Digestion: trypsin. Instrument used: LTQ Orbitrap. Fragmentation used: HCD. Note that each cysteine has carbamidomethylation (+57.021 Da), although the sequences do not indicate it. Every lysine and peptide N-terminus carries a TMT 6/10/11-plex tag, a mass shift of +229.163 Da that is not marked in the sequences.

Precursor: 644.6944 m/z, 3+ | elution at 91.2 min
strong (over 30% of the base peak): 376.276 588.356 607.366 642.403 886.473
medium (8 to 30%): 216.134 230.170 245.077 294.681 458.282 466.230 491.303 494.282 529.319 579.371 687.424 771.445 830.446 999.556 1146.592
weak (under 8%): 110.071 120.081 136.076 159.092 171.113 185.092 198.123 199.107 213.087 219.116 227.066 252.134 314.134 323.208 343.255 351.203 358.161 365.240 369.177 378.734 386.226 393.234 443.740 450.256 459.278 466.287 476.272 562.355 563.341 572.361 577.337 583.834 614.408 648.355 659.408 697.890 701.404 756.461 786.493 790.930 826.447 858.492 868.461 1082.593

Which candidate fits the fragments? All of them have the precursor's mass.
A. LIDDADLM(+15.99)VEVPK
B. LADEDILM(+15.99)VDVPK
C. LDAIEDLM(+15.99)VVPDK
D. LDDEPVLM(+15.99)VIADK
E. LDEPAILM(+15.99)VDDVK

C = LDAIEDLM(+15.99)VVPDK. Count of matched b and y ions: 2 for A, 8 for B, 14 for C, 4 for D and 3 for E.

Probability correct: 99%
Fragment ions: 185.092 = int PD-CO, 213.087 = int PD, 227.066 = int ED-H2O, 230.170 = whole tag, 245.077 = int ED, 294.681 = y3 2+, 343.255 = b1, 358.161 = int IED, 376.276 = y1, 458.282 = b2, 491.303 = y2, 529.319 = b3, 588.356 = y3, 614.408 = a4, 642.403 = b4, 687.424 = y4, 771.445 = b5, 786.493 = y5, 868.461 = b6-H2O, 886.473 = b6, 999.556 = b7, 1082.593 = b8-CH4SO, 1146.592 = b8